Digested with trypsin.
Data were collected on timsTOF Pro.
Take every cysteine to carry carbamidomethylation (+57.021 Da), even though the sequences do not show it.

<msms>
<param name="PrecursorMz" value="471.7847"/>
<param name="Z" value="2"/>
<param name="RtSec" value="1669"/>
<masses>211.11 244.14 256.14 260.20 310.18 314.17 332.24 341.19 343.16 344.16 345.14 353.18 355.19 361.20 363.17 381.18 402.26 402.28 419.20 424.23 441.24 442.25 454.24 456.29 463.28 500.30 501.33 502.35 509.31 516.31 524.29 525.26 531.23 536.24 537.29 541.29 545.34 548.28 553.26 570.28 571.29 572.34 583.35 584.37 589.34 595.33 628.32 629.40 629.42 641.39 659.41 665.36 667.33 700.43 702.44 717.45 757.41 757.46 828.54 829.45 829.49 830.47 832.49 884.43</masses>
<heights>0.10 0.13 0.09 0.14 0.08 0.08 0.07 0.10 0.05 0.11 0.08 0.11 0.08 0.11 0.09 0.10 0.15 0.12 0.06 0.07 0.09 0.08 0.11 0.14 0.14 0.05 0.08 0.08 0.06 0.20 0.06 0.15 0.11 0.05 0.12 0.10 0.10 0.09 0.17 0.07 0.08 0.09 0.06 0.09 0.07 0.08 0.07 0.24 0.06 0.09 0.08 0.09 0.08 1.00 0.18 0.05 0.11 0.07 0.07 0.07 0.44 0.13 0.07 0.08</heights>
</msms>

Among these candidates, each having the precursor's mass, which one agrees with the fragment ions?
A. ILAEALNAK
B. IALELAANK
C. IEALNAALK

Answer: C
Matched b and y ions per candidate: 2 for A, 2 for B and 7 for C.

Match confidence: 0.99
Matched peaks:
- 700.43: y7
- 829.49: y8
- 629.40: y6
- 516.31: y5
- 260.20: y2
- 463.28: prec-NH3++
- 402.28: y4
- 665.36: b7-H2O
- 314.17: b3